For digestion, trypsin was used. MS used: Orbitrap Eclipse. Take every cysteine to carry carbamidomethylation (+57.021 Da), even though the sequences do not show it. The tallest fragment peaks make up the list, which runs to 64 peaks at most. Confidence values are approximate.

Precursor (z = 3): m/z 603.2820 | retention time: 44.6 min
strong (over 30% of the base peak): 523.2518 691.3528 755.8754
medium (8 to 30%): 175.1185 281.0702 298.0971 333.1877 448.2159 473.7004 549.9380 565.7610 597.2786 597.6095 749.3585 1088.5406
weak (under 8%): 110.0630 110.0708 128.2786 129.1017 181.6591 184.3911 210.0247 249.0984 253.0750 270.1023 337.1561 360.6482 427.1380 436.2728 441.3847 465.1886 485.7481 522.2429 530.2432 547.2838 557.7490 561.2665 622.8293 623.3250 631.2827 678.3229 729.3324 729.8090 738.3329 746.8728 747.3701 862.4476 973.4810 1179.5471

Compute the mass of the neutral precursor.
In daltons, 1806.824, from (m/z − 1.00728) × 3.

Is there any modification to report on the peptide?
No, there is none to report.

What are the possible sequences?
* CHEHRPELAMVDSAR - 99%

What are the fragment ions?
| m/z | ion |
|---|---|
| 110.0708 | imm. H |
| 175.1185 | y1 |
| 270.1023 | a2 |
| 298.0971 | b2 |
| 333.1877 | y3 |
| 427.1380 | b3 |
| 448.2159 | y4 |
| 465.1886 | b7-NH3 2+ |
| 473.7004 | b7 2+ |
| 530.2432 | b8 2+ |
| 547.2838 | y5 |
| 549.9380 | y14 3+ |
| 565.7610 | b9 2+ |
| 597.2786 | p-H2O 3+ |
| 597.6095 | p-NH3 3+ |
| 622.8293 | y11 2+ |
| 631.2827 | b10 2+ |
| 678.3229 | y6 |
| 691.3528 | y12 2+ |
| 729.3324 | b12-H2O 2+ |
| 729.8090 | b12-NH3 2+ |
| 738.3329 | b12 2+ |
| 746.8728 | y13-H2O 2+ |
| 747.3701 | y13-NH3 2+ |
| 749.3585 | y7 |
| 755.8754 | y13 2+ |
| 862.4476 | y8 |
| 973.4810 | y9-H2O |
| 1088.5406 | y10 |